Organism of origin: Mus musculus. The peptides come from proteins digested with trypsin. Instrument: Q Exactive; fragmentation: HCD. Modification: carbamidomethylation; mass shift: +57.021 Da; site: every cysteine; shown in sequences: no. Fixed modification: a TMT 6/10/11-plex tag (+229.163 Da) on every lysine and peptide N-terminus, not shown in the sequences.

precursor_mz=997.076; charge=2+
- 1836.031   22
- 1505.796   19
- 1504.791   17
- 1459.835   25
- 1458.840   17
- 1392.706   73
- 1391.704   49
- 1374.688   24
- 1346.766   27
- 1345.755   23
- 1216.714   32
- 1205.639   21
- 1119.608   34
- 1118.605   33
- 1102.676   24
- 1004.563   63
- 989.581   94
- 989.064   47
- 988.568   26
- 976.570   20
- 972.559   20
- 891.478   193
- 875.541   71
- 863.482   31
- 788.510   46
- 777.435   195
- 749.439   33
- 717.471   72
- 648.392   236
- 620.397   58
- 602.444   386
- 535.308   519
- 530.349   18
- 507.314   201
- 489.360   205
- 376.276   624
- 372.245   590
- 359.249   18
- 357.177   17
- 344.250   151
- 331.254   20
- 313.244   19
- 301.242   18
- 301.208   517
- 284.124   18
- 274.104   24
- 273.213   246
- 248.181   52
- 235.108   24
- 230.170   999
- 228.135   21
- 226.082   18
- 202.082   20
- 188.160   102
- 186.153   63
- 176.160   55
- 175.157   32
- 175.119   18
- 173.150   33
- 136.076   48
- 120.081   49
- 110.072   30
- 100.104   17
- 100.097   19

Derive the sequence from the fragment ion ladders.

Charge 2+ and m/z 997.076 put the neutral mass of the precursor at 1992.137 Da.

y series, C-terminal residue first, counted from water plus a proton (19.018):
y1 376.276: +357.258 = K(+229.16)
y2 489.360: +113.084 = L/I
y3 602.444: +113.084 = L/I
y4 717.471: +115.027 = D
y5 788.510: +71.039 = A
y6 875.541: +87.031 = S
y7 989.581: +114.040 = N
y8 1102.676: +113.095 = L/I
y9 1216.714: +114.038 = N
y10 1345.755: +129.041 = maybe E
y11 1458.840: +113.085 = L/I
Taking the last y ion from MH+ leaves 534.30 = a stretch that the mass alone does not identify

b-ion ladder, read starting at the N-terminus, from a single proton (1.007):
b1 301.208: +300.201 = A with the terminal +229.16
b2 372.245: +71.037 = A
b3 535.308: +163.063 = Y
b4 648.392: +113.084 = L/I
b5 777.435: +129.043 = maybe E
b6 891.478: +114.043 = N
b7 1004.563: +113.085 = L/I
b8 1118.605: +114.042 = N
b9 1205.639: +87.034 = S
b? 1391.704: +186.065 = a gap that may be W, or A + D, or E + G (this step gives no order)
b? 1504.791: +113.087 = L/I
Delta (MH+ - H2O - last b): 470.34 = a gap that may be K(+229.16) + L/I (this step gives no order)

That gives AAYL[129.043]NLNSADLLK; these steps do not settle the rest. Leu and Ile weigh the same, so both are written L.

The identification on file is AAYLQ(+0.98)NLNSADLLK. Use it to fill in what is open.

129.043 Da is Q(+0.98), whose residues add up to 129.043.
Its calculated mass is 1992.130 Da, and the precursor gives 1992.137.

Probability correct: 99%
Peak identities: 136.08 Imm-Y, 202.08 int(NS), 228.14 int(NL), 230.17 intact tag, 235.11 int(AY), 273.21 a1+, 274.10 int(SAD), 301.21 b1+, 344.25 a2+, 357.18 int(LQ(+0.98)N), 359.25 y1-NH3+, 372.25 b2+, 376.28 y1+, 489.36 y2+, 507.31 a3+, 535.31 b3+, 602.44 y3+, 620.40 a4+, 648.39 b4+, 717.47 y4+, 749.44 a5+, 777.44 b5+, 788.51 y5+, 863.48 a6+, 875.54 y6+, 891.48 b6+, 972.56 y7-NH3+, 976.57 a7+, 988.57 precursor-NH3++, 989.06 precursor-NH3++ M+1, 989.58 y7+, 1004.56 b7+, 1102.68 y8+, 1118.61 b8+, 1119.61 b8+ M+1, 1205.64 b9+, 1216.71 y9+, 1345.76 y10+, 1346.77 y10+ M+1, 1374.69 b11-NH3+, 1391.70 b11+, 1392.71 b11+ M+1, 1458.84 y11+, 1459.84 y11+ M+1, 1504.79 b12+, 1505.80 b12+ M+1